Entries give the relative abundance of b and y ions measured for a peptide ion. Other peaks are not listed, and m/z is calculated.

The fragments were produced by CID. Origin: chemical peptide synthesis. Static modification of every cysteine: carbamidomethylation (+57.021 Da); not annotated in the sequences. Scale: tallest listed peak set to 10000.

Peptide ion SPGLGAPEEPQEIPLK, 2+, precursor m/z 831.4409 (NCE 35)
1179.626: 10000 = y10+
1305.632: 3000 = b13+
1307.684: 2400 = y12+
357.250: 1700 = y3+
483.256: 1600 = b6+
1250.663: 900 = y11+
824.488: 800 = y7+
1192.548: 700 = b12+
470.334: 600 = y4+
787.925: 500 = y15++
953.530: 500 = y8+
355.198: 400 = b4+
590.316: 400 = y10++
739.398: 400 = y14++
412.219: 200 = b5+
709.352: 200 = b8+
710.888: 200 = y13++
838.394: 200 = b9+
1082.573: 200 = y9+
1477.790: 200 = y14+
1515.769: 200 = b15+

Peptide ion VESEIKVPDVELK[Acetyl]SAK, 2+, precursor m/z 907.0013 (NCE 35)
1028.562: 10000 = y9+
785.440: 4399 = b7+
1127.631: 3201 = y10+
1255.726: 2100 = y11+
792.946: 2000 = y14++
816.483: 900 = y7+
558.277: 700 = b5+
686.372: 700 = b6+
749.430: 700 = y13++
997.520: 500 = b9+
1368.810: 500 = y12+
445.193: 400 = b4+
588.372: 400 = y5+
717.414: 400 = y6+
798.430: 400 = b14++
684.909: 300 = y12++
1225.631: 300 = b11+
305.182: 200 = y3+
475.287: 200 = y4+
754.914: 200 = b13++
833.949: 200 = b15++
857.467: 200 = y15++
882.493: 200 = b8+
931.509: 200 = y8+
1096.589: 200 = b10+
1508.821: 200 = b13+
1338.715: 100 = b12+
1595.853: 100 = b14+

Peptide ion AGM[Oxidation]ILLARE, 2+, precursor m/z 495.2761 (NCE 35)
421.749: 10000 = b8++
375.199: 9702 = y3+
601.367: 9600 = y5+
615.353: 7202 = b6+
488.283: 6299 = y4+
714.451: 4900 = y6+
304.162: 4099 = y2+
842.492: 3999 = b8+
389.185: 3701 = b4+
686.391: 3501 = b7+
276.101: 3301 = b3+
431.247: 3101 = y7++
502.269: 1899 = b5+
459.758: 1200 = y8++
148.060: 500 = y1+
357.729: 300 = y6++
861.486: 100 = y7+

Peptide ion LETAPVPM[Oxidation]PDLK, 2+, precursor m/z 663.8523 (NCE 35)
912.486: 10000 = y8+
716.365: 3501 = y6+
415.219: 1600 = b4+
611.340: 1600 = b6+
456.747: 1500 = y8++
1084.571: 1200 = y10+
472.277: 800 = y4+
855.428: 700 = b8+
243.134: 600 = b2+
344.182: 600 = b3+
542.789: 600 = y10++
983.523: 600 = y9+
1067.508: 500 = b10+
260.197: 300 = y2+
492.265: 300 = y9++
1180.592: 300 = b11+
815.433: 200 = y7+
512.271: 100 = b5+

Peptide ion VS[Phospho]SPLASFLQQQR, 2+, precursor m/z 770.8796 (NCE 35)
722.312: 10000 = b7+
906.479: 400 = y7+
431.236: 200 = y3+
559.295: 200 = y4+
594.330: 200 = y10++
672.379: 200 = y5+
819.447: 200 = y6+
977.516: 200 = y8+
637.846: 100 = y11++

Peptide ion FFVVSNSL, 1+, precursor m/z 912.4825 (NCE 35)
781.388: 10000 = b7+
493.281: 4199 = b4+
519.277: 3899 = y5+
694.356: 3501 = b6+
394.213: 2900 = b3+
580.313: 2200 = b5+
618.346: 2100 = y6+
295.144: 1400 = b2+
420.209: 1000 = y4+
765.414: 500 = y7+
333.177: 200 = y3+